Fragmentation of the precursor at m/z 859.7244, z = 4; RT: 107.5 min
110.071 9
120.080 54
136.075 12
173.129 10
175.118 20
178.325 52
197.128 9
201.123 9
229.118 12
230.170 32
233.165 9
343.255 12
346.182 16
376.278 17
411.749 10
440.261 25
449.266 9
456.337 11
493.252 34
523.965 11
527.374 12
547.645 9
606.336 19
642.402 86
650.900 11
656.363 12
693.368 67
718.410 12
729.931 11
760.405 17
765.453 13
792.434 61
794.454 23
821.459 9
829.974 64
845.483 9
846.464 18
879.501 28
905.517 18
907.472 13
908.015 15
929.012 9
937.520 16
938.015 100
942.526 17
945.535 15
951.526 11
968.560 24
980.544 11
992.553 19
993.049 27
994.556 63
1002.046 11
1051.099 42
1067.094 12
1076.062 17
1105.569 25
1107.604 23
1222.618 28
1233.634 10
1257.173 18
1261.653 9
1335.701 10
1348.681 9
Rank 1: [TMT6plex]-LLADPTGAFGK[TMT6plex]ETDLLLDDSLVSIFGNR, very strong, 99%
Modified residues: a TMT 6/10/11-plex tag on the N-terminus and a TMT 6/10/11-plex tag on K11; Chemical formula: C149[13C]8H253N35[15N]2O48; Precursor mass error: -0.5 ppm; Explained intensity: 63%; Bonds covered: 19 of 27; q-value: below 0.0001; Protein match: Peroxiredoxin-5, mitochondrial (PRDX5, P30044); Location: 149-176; Protein's organism: Homo sapiens
Peak annotations:
120.080,immonium F
173.129,internal-SL-CO
175.118,y1
201.123,internal-SL
229.118,internal-DL
230.170,cleaved tag
343.255,b1
346.182,y3
456.337,b2
493.252,y4
527.374,b3
606.336,y5
642.402,b4
693.368,y6
765.453,b11(2+)
792.434,y7
821.459,b12-NH3(2+)
829.974,b12(2+)
879.501,b7-H2O
905.517,y8
929.012,b14-H2O(2+)
938.015,b14(2+)
968.560,b8
992.553,y9
994.556,b15(2+)
1051.099,b16(2+)
1222.618,y11
1257.173,b20-H2O(2+)
1335.701,y12

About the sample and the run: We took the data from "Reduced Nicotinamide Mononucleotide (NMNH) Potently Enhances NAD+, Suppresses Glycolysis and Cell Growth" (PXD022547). The biological source of the sample is Homo sapiens. Conditions of this sample: material: cultured cells. Cleavage enzyme: trypsin. Acquisition: HCD on Orbitrap Fusion Lumos.